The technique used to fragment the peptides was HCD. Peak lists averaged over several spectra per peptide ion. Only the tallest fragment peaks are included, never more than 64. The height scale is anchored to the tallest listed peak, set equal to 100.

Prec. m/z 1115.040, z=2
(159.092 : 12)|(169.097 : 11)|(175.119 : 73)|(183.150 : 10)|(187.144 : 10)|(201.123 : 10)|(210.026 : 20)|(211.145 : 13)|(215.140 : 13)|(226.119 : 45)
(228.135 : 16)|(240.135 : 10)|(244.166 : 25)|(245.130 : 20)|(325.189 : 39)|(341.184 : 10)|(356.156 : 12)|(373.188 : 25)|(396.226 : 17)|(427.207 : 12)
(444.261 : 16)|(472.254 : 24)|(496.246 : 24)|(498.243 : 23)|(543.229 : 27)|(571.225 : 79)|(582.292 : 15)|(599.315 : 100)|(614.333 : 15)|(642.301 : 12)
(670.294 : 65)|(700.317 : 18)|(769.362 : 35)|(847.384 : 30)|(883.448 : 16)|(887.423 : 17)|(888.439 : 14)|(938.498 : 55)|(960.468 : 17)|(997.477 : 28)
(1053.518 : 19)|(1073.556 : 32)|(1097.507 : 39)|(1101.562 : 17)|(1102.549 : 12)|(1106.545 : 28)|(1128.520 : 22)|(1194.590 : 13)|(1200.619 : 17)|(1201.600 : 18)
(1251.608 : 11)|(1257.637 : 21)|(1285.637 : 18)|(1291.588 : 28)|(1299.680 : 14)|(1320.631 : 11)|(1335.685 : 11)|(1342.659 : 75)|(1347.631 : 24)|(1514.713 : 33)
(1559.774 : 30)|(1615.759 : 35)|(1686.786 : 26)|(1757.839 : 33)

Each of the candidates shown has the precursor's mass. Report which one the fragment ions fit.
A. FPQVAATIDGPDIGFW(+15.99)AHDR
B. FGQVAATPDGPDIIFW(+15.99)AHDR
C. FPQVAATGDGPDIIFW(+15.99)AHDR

C fits best. b and y ion matches: 13 for A, 10 for B and 18 for C.

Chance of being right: 0.99
Assigned peaks: 175.12: y1; 427.21: y3; 498.24: y4; 700.32: y5; 847.38: y6; 960.47: y7; 1073.56: y8; 1285.64: y10; 1342.66: y11; 1514.71: y13; 1615.76: y14; 1686.79: y15; 1757.84: y16; 245.13: b2; 373.19: b3; 472.25: b4; 614.33: b6; 887.42: b9; 356.16: b3-NH3; 1251.61: b13-H2O; 444.26: a4; 1106.55: parent-NH3²⁺; 325.19: internal PQV; 396.23: internal PQVA; 159.09: W immonium; 888.44: b9+i